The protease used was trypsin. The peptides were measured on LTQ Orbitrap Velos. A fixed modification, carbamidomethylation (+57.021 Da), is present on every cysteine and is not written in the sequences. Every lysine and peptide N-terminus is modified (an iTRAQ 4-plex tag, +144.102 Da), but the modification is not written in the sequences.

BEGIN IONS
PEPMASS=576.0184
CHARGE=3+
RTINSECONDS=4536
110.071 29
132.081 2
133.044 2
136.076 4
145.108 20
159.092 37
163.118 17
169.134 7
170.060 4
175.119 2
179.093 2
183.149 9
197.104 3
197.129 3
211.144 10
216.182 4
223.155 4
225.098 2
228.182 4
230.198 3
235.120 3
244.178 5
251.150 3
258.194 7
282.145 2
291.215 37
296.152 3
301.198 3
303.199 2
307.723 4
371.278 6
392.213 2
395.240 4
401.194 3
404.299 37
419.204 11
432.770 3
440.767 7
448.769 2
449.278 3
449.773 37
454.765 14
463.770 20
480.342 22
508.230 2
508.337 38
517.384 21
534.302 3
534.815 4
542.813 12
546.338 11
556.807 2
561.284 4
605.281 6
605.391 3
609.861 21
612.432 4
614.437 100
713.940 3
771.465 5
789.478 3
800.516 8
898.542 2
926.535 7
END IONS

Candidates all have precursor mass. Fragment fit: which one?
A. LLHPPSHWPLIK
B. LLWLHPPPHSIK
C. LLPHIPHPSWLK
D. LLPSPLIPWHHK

Answer: A, LLHPPSHWPLIK.

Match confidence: near certain
Peak identities:
H immonium 110.071
cleaved tag 145.108
W immonium 159.092
internal PL-CO 183.149
internal SH-CO 197.104
internal PL 211.144
internal LH-CO 223.155
internal SH 225.098
a1 230.198
internal HP 235.120
internal LH 251.150
b1 258.194
internal PPS 282.145
y1 291.215
b4++ 303.199
y4++ 307.723
b2 371.278
b6++ 395.240
y2 404.299
internal HPPS 419.204
b7-H2O++ 454.765
b7++ 463.770
a3 480.342
internal PSHW 508.230
b3 508.337
y3 517.384
b8++ 556.807
internal PPSHW 605.281
b4 605.391
y9++ 609.861
y4 614.437
b6-H2O 771.465
b6 789.478
y5 800.516
a7 898.542
b7 926.535